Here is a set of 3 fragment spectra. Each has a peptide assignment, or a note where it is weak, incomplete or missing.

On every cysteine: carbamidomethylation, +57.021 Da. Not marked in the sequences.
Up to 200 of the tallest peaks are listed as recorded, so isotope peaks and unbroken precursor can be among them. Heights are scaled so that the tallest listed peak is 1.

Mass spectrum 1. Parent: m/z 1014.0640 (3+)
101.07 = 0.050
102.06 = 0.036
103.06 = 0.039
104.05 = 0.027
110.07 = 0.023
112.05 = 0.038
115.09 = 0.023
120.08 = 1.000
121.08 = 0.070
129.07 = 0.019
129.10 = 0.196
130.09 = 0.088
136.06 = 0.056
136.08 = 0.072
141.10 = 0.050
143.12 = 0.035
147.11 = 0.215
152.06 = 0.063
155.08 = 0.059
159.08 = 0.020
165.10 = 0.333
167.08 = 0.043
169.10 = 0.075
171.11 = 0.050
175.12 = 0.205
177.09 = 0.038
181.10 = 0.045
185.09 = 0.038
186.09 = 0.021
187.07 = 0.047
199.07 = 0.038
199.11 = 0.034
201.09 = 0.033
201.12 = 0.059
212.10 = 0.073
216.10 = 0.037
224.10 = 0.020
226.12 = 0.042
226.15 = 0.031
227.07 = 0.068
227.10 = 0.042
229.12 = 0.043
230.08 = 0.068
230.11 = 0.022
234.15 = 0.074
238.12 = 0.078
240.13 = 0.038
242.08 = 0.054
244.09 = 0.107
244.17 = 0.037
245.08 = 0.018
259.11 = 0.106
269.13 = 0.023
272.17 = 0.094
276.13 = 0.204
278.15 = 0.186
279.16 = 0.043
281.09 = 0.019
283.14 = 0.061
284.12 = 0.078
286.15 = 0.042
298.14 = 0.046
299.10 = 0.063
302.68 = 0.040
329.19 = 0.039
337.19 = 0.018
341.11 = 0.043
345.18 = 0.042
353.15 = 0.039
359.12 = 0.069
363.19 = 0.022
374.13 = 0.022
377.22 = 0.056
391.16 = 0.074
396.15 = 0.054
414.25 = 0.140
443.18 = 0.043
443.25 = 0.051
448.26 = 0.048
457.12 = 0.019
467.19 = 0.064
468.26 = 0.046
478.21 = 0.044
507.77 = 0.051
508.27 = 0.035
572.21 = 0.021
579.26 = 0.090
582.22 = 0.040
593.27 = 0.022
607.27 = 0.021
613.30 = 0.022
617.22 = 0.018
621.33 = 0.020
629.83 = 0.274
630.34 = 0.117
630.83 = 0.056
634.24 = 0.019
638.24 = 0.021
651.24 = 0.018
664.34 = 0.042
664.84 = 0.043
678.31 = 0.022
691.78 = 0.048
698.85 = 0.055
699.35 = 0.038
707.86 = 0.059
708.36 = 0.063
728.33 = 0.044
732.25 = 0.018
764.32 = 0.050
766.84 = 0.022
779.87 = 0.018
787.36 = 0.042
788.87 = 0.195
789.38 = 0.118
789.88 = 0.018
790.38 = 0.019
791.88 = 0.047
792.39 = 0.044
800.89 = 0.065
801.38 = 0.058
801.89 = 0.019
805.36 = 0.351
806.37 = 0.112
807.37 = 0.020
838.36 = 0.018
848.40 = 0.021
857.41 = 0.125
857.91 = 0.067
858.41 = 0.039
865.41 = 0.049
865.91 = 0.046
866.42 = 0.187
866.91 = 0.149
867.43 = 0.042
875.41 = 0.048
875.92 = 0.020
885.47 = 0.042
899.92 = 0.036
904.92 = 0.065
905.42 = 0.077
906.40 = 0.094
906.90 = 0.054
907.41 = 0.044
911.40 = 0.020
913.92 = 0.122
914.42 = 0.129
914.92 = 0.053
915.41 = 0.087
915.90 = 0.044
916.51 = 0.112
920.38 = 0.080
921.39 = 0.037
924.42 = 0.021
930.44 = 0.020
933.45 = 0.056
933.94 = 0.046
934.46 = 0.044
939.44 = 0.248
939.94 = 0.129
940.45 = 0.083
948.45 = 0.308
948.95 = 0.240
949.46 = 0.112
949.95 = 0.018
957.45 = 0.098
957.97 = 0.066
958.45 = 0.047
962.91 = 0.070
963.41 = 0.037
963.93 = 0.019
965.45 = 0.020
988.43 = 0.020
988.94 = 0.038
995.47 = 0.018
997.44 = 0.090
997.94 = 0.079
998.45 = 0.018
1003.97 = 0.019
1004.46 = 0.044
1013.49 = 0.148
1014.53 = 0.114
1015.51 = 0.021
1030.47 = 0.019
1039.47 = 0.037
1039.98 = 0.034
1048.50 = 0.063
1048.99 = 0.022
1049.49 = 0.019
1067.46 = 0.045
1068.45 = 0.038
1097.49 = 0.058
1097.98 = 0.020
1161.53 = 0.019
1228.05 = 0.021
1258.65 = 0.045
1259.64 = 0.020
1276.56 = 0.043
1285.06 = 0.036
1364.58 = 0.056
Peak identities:
175.12 y1+ +R
414.25 y4+ +PAA
329.19 y6++ +SR
443.25 y8++ +EV
507.77 y9++ +E
1258.65 y11+ +PF
629.83 y11++
276.13 b2+ +FQ
391.16 b3+ +D
634.24 b5+ +NE
664.34 y12-H3PO4++
707.86 y13-H3PO4++
800.89 y15-H3PO4++
865.41 y16-H3PO4++
997.44 y18-H3PO4++
1097.49 y20-H3PO4++
259.11 b2-NH3+
374.13 b3-NH3+
617.22 b5-NH3+
732.25 b6-NH3+
240.13 int PAA
298.14 int AEP
341.11 int DNE-H2O
359.12 int DNE
101.07 immonium Q
102.06 immonium E
120.08 immonium F
121.08 immonium F M+1
508.27 y9++ M+1
630.34 y11++ M+1
630.83 y11++ M+2
664.84 y12-H3PO4++ M+1
708.36 y13-H3PO4++ M+1
865.91 y16-H3PO4++ M+1
997.94 y18-H3PO4++ M+1
1259.64 y11+ M+1
Possible peptides:
#1 FQDNEDAEPS[Phospho]EGESS[Phospho]PFEEVSRPAAR - 95%
Modifications: phosphorylation on S10 and phosphorylation on S15
Chemical formula: C120H180N34O55P2
Calculated monoisotopic mass: 3039.1809 Da
Protein: Coronin (crn, Q7RXM4)
Location: 456-481
Measured neutral mass: 3039.170 Da

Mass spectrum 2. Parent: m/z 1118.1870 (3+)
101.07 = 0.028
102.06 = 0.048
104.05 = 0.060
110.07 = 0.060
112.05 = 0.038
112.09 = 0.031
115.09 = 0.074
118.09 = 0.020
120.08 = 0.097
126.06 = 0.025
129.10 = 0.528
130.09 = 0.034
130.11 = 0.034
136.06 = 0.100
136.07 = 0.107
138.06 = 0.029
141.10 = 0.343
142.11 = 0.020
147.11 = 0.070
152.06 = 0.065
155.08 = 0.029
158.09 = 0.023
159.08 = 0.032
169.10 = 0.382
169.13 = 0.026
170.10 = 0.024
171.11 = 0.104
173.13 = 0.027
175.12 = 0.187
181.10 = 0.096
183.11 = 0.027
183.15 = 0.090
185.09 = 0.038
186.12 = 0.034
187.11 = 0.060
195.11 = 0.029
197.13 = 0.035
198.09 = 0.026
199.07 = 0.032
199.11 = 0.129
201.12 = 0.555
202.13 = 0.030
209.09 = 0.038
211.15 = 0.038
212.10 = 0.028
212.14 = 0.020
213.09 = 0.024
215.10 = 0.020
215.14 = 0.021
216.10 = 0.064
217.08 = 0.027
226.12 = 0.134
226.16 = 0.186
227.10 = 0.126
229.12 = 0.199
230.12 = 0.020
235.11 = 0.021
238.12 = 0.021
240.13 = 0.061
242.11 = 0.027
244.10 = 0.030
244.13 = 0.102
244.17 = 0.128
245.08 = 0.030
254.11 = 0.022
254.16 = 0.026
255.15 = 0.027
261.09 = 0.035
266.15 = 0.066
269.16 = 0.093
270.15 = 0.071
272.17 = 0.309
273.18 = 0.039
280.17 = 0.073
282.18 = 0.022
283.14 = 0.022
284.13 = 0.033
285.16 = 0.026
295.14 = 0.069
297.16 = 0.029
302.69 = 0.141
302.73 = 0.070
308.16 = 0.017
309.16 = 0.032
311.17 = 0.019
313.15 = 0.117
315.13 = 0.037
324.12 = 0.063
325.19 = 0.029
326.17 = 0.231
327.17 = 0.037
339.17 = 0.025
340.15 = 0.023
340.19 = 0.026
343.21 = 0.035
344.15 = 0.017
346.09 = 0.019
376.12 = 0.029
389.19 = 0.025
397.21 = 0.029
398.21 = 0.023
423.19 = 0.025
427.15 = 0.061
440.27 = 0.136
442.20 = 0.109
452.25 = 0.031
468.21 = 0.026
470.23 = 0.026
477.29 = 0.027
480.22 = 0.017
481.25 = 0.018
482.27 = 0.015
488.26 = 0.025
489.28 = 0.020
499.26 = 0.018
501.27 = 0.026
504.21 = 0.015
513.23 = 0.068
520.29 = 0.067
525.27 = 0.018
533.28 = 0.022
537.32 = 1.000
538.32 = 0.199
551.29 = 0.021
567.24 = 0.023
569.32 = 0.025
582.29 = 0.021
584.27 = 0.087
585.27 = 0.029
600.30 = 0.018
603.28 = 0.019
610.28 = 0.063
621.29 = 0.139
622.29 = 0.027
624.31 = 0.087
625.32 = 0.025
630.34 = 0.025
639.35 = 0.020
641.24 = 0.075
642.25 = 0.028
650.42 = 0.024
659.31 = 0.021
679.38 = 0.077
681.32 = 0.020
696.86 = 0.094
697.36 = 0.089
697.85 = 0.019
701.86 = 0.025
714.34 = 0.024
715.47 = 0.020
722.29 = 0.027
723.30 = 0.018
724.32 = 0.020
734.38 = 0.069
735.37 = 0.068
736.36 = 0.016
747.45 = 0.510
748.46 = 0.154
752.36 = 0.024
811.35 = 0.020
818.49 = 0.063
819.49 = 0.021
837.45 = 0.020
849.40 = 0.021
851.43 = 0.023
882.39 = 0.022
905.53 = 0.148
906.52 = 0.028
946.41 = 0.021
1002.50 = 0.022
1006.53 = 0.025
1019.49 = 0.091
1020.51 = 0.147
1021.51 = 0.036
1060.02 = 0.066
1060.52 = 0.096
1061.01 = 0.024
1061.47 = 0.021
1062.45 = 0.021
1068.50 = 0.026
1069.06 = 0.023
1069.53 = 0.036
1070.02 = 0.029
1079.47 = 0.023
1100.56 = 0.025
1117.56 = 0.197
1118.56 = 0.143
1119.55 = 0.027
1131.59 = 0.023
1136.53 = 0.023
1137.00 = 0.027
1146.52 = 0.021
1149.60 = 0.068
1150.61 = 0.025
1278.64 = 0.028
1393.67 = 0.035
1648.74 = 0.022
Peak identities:
175.12 y1+ +R
272.17 y2+ +P
343.21 y3+ +A
440.27 y4+ +P
537.32 y5+ +P
269.16 y5++
747.45 y7+ +PL
818.49 y8+ +A
905.53 y9+ +S
1149.60 y11+ +ED
1278.64 y12+ +E
1393.67 y13+ +D
209.09 b2+ +[Gln->pyro-Glu]-QP
308.16 b3+ +V
423.19 b4+ +D
551.29 b5+ +K
679.38 b6+ +K
340.19 b6++
1006.53 b9+ +PET
639.35 b12++ +GTI
696.86 b13++ +D
158.09 y1-NH3+
255.15 y2-NH3+
520.29 y5-NH3+
1131.59 y11-H2O+
1648.74 y16-H2O+
1137.00 y21-NH3++
533.28 b5-H2O+
630.34 b12-H2O++
181.10 a2+
280.17 a3+
266.15 int PPA
282.18 int APL
101.07 immonium Q
102.06 immonium E
112.09 immonium R-NH3
273.18 y2+ M+1
538.32 y5+ M+1
697.36 b13++ M+1
748.46 y7+ M+1
819.49 y8+ M+1
906.52 y9+ M+1
1150.61 y11+ M+1
Possible peptides:
#1 [Gln->pyro-Glu]-QPVDKKPETGTIDLT[Phospho]GTDDEEDSAPLPPAPR - 40%
#2 [Gln->pyro-Glu]-QPVDKKPETGTIDLTGT[Phospho]DDEEDSAPLPPAPR - 40%
#3 another sequence or form - 20%
Protein: polynucleotide adenylyltransferase (NCU05588, Q7S6X5)
Location: 323-353
Measured neutral mass: 3351.539 Da

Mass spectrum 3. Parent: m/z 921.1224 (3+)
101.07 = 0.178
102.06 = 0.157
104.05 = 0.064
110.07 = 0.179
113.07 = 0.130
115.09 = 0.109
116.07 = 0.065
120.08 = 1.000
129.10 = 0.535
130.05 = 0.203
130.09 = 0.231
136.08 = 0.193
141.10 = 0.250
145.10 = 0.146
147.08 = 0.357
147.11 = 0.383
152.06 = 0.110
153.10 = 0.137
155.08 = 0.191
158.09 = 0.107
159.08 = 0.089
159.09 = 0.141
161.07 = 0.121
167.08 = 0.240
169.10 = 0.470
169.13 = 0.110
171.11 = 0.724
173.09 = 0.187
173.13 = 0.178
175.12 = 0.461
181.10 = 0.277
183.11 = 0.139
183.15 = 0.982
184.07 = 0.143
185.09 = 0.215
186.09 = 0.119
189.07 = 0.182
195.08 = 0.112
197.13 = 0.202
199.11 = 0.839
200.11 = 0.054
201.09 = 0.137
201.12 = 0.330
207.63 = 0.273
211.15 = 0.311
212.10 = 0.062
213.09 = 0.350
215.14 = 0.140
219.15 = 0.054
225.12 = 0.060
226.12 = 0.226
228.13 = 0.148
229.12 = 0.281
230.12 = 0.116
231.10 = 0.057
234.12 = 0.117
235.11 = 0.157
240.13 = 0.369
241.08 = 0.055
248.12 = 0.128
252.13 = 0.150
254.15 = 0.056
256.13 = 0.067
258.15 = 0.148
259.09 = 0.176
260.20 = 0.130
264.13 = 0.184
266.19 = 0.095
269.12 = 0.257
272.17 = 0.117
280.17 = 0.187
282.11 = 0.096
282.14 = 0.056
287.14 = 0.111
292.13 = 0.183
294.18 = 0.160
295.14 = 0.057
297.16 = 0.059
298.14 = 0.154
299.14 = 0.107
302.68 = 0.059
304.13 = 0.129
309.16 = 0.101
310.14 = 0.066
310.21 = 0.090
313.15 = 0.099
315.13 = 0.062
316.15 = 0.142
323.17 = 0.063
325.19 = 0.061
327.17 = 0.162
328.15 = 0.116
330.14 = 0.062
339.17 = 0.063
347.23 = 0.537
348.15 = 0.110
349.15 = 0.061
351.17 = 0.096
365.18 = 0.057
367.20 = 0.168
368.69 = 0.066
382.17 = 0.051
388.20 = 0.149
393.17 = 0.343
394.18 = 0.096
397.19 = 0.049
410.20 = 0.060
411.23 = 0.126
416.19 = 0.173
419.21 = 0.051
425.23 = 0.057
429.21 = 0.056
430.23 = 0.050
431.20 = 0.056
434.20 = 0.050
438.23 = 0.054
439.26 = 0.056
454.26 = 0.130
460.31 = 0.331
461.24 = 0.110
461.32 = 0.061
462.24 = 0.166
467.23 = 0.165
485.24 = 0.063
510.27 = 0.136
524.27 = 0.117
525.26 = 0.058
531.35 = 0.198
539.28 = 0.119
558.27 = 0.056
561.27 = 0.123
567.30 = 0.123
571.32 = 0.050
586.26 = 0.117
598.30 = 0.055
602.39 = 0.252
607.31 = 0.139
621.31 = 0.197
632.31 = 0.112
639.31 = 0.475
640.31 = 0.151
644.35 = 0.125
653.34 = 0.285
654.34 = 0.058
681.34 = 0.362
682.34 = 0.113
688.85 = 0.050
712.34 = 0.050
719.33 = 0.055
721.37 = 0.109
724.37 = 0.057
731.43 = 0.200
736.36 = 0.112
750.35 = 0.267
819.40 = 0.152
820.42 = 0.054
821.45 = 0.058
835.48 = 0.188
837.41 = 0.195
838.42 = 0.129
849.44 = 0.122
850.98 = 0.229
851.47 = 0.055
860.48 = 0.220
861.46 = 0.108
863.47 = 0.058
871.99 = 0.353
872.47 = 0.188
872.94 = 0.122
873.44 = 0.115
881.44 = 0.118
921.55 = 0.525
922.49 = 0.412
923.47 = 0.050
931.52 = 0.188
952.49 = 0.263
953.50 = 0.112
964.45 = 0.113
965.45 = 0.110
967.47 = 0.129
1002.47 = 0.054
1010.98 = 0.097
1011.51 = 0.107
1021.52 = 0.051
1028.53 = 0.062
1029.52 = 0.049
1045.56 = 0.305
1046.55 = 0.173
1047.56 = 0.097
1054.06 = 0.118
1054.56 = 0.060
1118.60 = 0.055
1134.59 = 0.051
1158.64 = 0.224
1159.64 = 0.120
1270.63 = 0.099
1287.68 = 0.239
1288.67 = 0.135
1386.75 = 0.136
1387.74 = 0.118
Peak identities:
147.11 y1+ +K
260.20 y2+ +L
347.23 y3+ +S
460.31 y4+ +L
531.35 y5+ +A
602.39 y6+ +A
731.43 y7+ +E
860.48 y8+ +E
931.52 y9+ +A
1045.56 y10+ +N
1158.64 y11+ +L
1287.68 y12+ +E
644.35 y12++
1386.75 y13+ +V
130.05 b1+ +[Acetyl]-S
129.10 y1-H2O+
130.09 y1-NH3+
1028.53 y10-NH3+
571.32 y11-NH3++
1270.63 y12-NH3+
1118.60 y23-NH3++
213.09 b2-H3PO4+
310.14 b3-H3PO4+
102.06 a1+
461.32 y4+ M+1
1159.64 y11+ M+1
1288.67 y12+ M+1
1387.74 y13+ M+1
Possible peptides:
#1 [Acetyl]-ST[Phospho]PTPAASGTATPIVELNAEEAALSLK - 50%
#2 [Acetyl]-STPT[Phospho]PAASGTATPIVELNAEEAALSLK - 20%
#3 [Acetyl]-STPTPAASGTAT[Phospho]PIVELNAEEAALSLK - 10%
#4 [Acetyl]-S[Phospho]TPTPAASGTATPIVELNAEEAALSLK - 10%
Protein: Histone H1-binding protein (NCU04238, Q1K7J7)
Location: 2-28
Measured neutral mass: 2760.345 Da

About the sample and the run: In terms of species, the sample is from Neurospora crassa. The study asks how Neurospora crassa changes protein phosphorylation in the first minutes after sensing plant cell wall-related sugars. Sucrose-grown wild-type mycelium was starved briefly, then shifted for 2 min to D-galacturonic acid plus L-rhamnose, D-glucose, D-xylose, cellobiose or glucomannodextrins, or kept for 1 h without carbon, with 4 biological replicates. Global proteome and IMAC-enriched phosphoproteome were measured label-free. Digestion protease: trypsin. Instrument = Q Exactive.